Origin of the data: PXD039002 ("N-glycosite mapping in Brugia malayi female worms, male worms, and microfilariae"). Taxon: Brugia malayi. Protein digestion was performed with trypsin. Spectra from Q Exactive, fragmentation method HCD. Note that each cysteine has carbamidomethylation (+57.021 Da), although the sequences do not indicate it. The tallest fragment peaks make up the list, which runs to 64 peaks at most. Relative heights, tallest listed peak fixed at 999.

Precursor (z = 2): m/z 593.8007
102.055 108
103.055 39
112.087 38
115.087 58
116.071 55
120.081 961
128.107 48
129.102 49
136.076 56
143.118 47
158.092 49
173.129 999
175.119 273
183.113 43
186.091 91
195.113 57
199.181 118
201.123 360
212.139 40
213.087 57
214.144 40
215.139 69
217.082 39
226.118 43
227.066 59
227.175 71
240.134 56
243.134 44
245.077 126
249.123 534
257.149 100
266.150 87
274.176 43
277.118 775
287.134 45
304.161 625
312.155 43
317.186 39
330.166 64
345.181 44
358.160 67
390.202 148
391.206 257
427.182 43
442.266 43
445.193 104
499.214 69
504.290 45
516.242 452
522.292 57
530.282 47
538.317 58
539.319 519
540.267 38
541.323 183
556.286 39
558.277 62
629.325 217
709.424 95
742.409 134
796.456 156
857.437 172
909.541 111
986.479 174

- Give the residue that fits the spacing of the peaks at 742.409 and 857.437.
  The spacing comes out at 115.028. That corresponds to aspartate (D), residue mass 115.027.

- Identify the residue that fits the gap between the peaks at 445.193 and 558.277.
  Delta = 113.084; match: leucine or isoleucine (L/I) (residue mass 113.084).

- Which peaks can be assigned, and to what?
  175.119 [y1 +R] | 304.161 [y2 +E] | 516.242 [y4 +PD] | 629.325 [y5 +I] | 742.409 [y6 +I] | 857.437 [y7 +D] | 986.479 [y8 +E] | 201.123 [b2 +SL] | 330.166 [b3 +E] | 445.193 [b4 +D] | 558.277 [b5 +I] | 158.092 [y1-NH3] | 287.134 [y2-NH3] | 499.214 [y4-NH3] | 183.113 [b2-H2O] | 312.155 [b3-H2O] | 427.182 [b4-H2O] | 540.267 [b5-H2O] | 173.129 [a2] | 530.282 [a5] | 199.181 [II-CO internal] | 213.087 [PD internal] | 215.139 [LE-CO internal] | 217.082 [ED-CO internal] | 227.066 [ED-H2O internal] | 227.175 [II internal] | 243.134 [LE internal] | 245.077 [ED internal] | 358.160 [LED internal] | 102.055 [immonium E] | 112.087 [immonium R-NH3]

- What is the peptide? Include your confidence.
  {"SLEDIIPDER": "99%"}

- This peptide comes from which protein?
  BMA-UNC-44, isoform h (Bma-unc-44, A0A0J9XLP7), residues 2212 to 2221; number of other genes with the same peptide: 3.

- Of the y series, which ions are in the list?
  y1, y2, y4, y5, y6, y7 and y8.